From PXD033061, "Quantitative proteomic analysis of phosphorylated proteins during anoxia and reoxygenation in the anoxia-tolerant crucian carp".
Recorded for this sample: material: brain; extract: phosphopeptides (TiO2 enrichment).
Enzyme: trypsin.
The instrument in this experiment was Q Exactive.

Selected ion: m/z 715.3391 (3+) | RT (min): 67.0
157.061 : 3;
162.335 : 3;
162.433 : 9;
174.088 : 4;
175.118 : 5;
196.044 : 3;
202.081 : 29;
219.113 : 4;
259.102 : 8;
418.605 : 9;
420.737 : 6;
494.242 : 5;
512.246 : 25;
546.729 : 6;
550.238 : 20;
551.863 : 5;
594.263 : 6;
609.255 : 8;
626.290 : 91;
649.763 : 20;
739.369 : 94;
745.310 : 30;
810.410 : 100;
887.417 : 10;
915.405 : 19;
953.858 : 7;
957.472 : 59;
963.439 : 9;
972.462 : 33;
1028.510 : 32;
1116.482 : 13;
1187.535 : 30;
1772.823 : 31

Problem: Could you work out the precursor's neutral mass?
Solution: 2142.995 Da; that is (m/z − 1.00728) times 3.

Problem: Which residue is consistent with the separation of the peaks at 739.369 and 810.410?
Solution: Gap 71.041: alanine (A), residue mass 71.037.

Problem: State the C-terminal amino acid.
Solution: Arginine, i.e. R.

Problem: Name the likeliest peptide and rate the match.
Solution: NSGISREEQDAFAINSYSR - firm

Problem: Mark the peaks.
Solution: 810.410: y7, 739.369: y6, 626.290: y5, 957.472: y8, 1028.510: y9, 1772.823: y15, 1187.535: b11, 202.081: b2, 512.246: y4, 550.238: b10-NH3 2+, 1116.482: b10, 963.439: y17-NH3 2+, 259.102: b3, 609.255: y5-NH3, 594.263: b11 2+, 175.118: y1, 494.242: y4-H2O, 174.088: a2, 219.113: int(AF)

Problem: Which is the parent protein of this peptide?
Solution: acetyl-CoA C-acetyltransferase (LOC113054509, A0A6P6KUA3, Carassius auratus), residues 203 to 221; number of other genes with the same peptide: 2.

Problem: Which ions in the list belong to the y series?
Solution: y1, y4, y5, y6, y7, y8, y9 and y15.

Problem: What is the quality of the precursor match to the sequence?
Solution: The calculated value is m/z 715.3383, and the resulting error is +1.1 ppm.

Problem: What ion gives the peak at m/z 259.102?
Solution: The peak at m/z 259.102 belongs to b3, i.e. the first 3 residues (NSG), charge 1+.